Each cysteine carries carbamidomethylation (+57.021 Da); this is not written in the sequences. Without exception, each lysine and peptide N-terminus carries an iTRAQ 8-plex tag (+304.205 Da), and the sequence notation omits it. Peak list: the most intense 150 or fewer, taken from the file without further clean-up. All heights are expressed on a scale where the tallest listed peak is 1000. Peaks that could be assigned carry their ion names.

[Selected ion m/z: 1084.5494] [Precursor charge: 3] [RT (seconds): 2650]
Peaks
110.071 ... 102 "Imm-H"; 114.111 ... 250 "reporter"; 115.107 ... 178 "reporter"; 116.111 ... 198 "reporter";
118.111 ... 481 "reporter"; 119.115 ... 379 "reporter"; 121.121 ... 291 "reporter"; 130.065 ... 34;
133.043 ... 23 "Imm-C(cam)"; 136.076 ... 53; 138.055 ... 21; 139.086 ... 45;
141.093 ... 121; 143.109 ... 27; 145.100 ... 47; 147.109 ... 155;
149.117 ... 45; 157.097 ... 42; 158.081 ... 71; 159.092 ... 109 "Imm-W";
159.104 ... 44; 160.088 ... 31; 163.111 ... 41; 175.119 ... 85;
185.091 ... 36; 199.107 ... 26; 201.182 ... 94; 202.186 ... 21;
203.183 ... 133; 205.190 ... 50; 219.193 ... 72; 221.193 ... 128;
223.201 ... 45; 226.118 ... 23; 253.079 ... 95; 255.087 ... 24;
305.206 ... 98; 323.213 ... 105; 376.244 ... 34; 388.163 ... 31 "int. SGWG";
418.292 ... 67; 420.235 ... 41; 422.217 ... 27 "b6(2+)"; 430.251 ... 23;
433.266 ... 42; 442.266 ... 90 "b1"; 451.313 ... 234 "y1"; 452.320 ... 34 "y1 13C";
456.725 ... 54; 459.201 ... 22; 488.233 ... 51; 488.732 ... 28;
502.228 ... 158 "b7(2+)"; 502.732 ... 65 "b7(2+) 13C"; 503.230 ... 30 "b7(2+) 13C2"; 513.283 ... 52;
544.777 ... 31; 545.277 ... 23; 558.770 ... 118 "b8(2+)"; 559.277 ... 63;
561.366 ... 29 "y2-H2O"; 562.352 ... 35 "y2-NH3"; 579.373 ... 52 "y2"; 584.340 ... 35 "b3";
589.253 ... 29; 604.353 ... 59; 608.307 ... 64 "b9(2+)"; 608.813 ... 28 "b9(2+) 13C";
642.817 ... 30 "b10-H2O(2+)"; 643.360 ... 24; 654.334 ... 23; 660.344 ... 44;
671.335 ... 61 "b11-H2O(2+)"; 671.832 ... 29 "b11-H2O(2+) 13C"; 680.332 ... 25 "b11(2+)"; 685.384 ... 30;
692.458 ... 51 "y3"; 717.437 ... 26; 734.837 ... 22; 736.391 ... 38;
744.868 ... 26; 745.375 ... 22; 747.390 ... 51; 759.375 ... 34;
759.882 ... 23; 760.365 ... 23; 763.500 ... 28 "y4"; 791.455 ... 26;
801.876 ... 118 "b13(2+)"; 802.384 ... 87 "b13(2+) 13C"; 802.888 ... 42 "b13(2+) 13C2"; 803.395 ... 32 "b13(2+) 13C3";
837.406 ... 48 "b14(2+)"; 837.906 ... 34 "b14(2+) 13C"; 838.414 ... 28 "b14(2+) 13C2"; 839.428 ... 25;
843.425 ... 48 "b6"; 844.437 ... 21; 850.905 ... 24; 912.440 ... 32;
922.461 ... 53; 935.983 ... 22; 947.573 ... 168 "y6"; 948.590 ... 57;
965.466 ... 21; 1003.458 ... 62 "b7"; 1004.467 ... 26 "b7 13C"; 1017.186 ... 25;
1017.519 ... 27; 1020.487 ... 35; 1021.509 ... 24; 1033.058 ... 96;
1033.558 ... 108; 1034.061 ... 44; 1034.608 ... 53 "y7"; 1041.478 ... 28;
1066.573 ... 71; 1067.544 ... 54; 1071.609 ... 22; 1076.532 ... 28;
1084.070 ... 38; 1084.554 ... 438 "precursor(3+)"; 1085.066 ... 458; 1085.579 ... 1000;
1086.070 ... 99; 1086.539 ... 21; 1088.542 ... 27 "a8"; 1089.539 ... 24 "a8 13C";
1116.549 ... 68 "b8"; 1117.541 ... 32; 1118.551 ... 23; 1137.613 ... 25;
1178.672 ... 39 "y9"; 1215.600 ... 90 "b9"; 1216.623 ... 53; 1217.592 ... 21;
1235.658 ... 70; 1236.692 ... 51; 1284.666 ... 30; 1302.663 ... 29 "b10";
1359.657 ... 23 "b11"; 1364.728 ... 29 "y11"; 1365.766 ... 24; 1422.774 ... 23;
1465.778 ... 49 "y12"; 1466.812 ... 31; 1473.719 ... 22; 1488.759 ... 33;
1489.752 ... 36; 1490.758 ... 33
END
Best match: HAASGDCIVSGWGALTEGGSSPSALQK
Conf.: confident, 99%
Modifications: only the fixed ones | Molecular formula: C125[13C]14H223N39[15N]2O46S | Mass error: -7.3 ppm | Explained intensity: 46% | Cleavages seen: 19 of 26 | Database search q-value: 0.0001 | Specificity: one end was not made by the enzyme

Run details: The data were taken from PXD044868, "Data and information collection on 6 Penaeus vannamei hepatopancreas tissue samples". Source organism: Penaeus vannamei. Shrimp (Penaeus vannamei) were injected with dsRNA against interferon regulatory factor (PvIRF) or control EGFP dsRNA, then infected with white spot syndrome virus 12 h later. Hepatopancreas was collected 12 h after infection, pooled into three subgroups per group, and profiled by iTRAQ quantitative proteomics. Recorded for this sample: material: hepatopancreas; treatment: white spot syndrome virus infection; time: 12 h post infection. The peptides come from proteins digested with trypsin. Run on Q Exactive HF.